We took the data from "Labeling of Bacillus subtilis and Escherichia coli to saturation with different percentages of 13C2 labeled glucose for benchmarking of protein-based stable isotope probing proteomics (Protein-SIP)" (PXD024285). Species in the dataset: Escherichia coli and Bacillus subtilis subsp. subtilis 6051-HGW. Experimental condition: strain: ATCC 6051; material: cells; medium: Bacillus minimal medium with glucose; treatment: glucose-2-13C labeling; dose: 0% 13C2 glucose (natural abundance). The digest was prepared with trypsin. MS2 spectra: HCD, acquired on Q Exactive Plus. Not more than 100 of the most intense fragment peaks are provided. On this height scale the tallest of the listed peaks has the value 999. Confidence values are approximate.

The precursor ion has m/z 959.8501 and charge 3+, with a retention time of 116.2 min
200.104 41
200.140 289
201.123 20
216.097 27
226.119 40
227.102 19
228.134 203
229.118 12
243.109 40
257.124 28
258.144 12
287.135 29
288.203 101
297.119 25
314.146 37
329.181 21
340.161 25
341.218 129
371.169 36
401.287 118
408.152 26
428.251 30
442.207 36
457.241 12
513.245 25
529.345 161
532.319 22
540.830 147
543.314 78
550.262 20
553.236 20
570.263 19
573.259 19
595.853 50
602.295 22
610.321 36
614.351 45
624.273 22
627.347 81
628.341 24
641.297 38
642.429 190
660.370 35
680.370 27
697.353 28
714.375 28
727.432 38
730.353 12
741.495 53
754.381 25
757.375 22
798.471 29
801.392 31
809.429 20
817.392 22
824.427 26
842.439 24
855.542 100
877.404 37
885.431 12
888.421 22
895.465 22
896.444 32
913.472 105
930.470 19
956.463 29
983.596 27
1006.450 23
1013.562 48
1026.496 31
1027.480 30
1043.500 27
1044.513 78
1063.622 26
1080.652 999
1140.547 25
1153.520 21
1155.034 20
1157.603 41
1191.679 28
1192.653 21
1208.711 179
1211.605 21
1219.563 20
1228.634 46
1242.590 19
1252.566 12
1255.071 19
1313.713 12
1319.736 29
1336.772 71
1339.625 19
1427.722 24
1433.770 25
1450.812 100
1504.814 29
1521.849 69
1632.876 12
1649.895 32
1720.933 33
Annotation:
288.203,y2+ +LR
401.287,y3+ +L
529.345,y4+ +Q
642.429,y5+ +L
741.495,y6+ +V
855.542,y7+ +N
983.596,y8+ +Q
1080.652,y9+ +P
540.830,y9++
1208.711,y10+ +Q
1336.772,y11+ +Q
1450.812,y12+ +N
1521.849,y13+ +A
1649.895,y14+ +Q
1720.933,y15+ +A
228.134,b2+ +NI
341.218,b3+ +L
428.251,b4+ +S
627.347,b6+ +QA
714.375,b7+ +S
842.439,b8+ +Q
913.472,b9+ +A
1044.513,b10+ +M
1157.603,b11+ +L
1228.634,b12+ +A
1427.722,b14+ +QA
1063.622,y9-NH3+
532.319,y9-NH3++
1191.679,y10-NH3+
1319.736,y11-NH3+
660.370,y11-NH3++
1504.814,y13-NH3+
1632.876,y14-NH3+
610.321,b6-NH3+
697.353,b7-NH3+
824.427,b8-H2O+
895.465,b9-H2O+
896.444,b9-NH3+
1026.496,b10-H2O+
1027.480,b10-NH3+
1211.605,b12-NH3+
200.140,a2+
200.104,int. QA
201.123,int. LS
216.097,int. SQ
226.119,int. QP
243.109,int. NQ
257.124,int. QQ
287.135,int. SQA
314.146,int. QAN
329.181,int. LSQ
340.161,int. PQN
371.169,int. NQQ
442.207,int. QANQ
680.370,int. PQNVLQ
Candidate sequences:
- NILSQASQAMLAQANQQPQNVLQLLR, 99%
PTMs: none; Theoretical neutral mass: 2876.5291 Da; Share of listed intensity explained: 79%; Cleavages seen: 22 of 25; Protein: Flagellin (hag, P02968); Species: Bacillus subtilis; Cleavage: one end was not made by the enzyme; Residues the ladder does not order: N1-I2, Q5-A6, L25-R26